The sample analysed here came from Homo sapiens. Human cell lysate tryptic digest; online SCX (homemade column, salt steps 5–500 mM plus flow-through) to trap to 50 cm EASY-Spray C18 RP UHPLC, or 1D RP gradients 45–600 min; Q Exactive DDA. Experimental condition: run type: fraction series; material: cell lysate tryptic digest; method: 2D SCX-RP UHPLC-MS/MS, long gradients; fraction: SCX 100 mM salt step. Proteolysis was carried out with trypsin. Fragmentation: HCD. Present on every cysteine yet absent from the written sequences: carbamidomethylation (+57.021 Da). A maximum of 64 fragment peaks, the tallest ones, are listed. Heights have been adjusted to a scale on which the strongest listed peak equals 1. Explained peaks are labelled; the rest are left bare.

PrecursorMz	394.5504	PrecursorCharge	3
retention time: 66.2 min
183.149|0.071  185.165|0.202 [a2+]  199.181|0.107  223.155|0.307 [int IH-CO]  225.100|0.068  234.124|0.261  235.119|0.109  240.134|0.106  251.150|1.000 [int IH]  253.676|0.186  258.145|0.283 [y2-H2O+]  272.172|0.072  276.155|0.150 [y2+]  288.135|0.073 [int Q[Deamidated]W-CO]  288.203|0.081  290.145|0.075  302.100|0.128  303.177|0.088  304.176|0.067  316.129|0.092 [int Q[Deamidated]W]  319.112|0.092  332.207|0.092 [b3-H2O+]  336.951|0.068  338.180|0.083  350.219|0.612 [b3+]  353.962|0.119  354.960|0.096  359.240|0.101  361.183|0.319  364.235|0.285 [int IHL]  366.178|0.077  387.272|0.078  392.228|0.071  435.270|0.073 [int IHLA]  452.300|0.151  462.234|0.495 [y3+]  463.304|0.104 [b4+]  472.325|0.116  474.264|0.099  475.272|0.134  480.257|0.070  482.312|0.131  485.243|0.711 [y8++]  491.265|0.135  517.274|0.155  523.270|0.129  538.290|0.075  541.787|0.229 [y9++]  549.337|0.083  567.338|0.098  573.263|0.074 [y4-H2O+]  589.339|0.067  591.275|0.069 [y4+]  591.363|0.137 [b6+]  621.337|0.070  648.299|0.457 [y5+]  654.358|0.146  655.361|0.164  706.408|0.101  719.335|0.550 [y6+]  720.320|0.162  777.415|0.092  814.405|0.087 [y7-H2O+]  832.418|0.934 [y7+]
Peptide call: VIHLAGQ[Deamidated]WEK - near certain, 99%
PTMs: deamidation on Q7
Formula: C55H84N14O15
Calculated monoisotopic mass: 1180.6241 Da
Share of listed intensity explained: 60%
Protein: Coiled-coil domain-containing protein 22 (CCDC22, O60826)
Protein positions: 414-423
Taxon: Homo sapiens
Neutral mass: 1180.629 Da
Order taken from the database: E9-K10